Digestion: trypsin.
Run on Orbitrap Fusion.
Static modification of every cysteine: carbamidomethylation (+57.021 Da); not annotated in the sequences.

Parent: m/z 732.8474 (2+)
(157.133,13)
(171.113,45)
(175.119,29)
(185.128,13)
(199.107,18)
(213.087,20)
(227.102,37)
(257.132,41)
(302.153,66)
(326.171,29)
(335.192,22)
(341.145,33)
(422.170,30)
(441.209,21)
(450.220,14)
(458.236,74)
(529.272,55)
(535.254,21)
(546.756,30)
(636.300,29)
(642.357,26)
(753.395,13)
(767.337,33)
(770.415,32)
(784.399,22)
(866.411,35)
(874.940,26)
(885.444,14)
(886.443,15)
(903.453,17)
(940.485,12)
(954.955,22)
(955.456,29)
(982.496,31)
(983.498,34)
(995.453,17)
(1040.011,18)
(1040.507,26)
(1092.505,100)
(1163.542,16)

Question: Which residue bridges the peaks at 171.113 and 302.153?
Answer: The gap amounts to 131.040; the matching residue is methionine (M) at residue mass 131.040.

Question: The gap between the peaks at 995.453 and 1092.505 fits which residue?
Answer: The gap equals 97.052 and corresponds to proline (P), which has a residue mass of 97.053.

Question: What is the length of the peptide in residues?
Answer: It has 13 residues.

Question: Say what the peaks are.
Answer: 422.17 [y3 +CDK], 535.25 [y4 +L], 636.30 [y5 +T], 767.34 [y6 +M], 866.41 [y7 +V], 995.45 [y8 +E], 1092.51 [y9 +P], 546.76 [y9++], 1163.54 [y10 +A], 171.11 [b2 +GL], 302.15 [b3 +M], 326.17 [internal-PEV]

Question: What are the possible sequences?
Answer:
- GLMAPEVMTLCDK (confidence 0.99)

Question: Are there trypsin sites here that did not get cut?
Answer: No, none.

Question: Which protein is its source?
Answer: Isobutyryl-CoA dehydrogenase (SPO0693, Q5LVK7, Ruegeria pomeroyi), residues 139 to 151.

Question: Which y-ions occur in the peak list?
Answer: y3, y4, y5, y6, y7, y8, y9 and y10.

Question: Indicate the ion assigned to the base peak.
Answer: Peak at m/z 1092.505, assigned y9: the last 9 residues (PEVMTLCDK), charge 1+.